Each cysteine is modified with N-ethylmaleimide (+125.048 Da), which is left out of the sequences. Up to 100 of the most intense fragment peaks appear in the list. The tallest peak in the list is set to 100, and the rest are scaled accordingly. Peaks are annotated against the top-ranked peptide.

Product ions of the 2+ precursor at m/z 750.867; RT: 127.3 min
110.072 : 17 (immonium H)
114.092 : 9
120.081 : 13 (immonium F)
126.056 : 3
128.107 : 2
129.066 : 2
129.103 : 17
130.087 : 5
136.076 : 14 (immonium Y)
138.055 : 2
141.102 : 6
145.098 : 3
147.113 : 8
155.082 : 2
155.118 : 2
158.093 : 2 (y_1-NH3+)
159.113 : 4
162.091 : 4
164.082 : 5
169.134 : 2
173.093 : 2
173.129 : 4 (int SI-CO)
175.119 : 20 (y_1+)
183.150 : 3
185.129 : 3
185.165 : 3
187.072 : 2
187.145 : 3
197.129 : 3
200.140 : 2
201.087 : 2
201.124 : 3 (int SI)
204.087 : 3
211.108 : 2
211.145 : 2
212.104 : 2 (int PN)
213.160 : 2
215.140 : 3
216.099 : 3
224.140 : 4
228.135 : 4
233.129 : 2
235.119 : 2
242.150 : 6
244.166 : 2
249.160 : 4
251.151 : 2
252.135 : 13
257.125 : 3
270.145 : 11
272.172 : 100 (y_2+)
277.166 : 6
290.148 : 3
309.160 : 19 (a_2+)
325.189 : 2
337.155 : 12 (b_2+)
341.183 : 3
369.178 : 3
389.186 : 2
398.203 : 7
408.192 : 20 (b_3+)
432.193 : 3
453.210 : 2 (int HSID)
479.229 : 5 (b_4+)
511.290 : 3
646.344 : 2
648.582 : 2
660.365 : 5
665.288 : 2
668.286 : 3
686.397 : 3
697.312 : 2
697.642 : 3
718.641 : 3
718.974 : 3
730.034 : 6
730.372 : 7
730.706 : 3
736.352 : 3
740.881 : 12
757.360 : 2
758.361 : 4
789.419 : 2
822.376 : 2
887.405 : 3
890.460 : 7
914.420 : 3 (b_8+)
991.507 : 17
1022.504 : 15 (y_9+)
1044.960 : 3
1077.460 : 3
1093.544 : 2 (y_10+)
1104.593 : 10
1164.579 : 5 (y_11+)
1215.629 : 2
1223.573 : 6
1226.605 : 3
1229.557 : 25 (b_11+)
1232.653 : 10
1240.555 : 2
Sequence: [Delta:H(2)C(2)]-FYAAPNSHSIDPR
ID confidence: 85%
Monoisotopic mass: 1499.7157 Da; Backbone bonds with an ion: 6 of 12; Neutral mass: 1499.719 Da

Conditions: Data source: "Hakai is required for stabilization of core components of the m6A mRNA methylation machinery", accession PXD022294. The material is from Drosophila melanogaster. Sample details: strain: S2R+; material: cells; genotype: control knockdown (lacZ dsRNA). Enzymatic digestion was performed using trypsin. Spectra were acquired by HCD fragmentation; the instrument was Q Exactive Plus.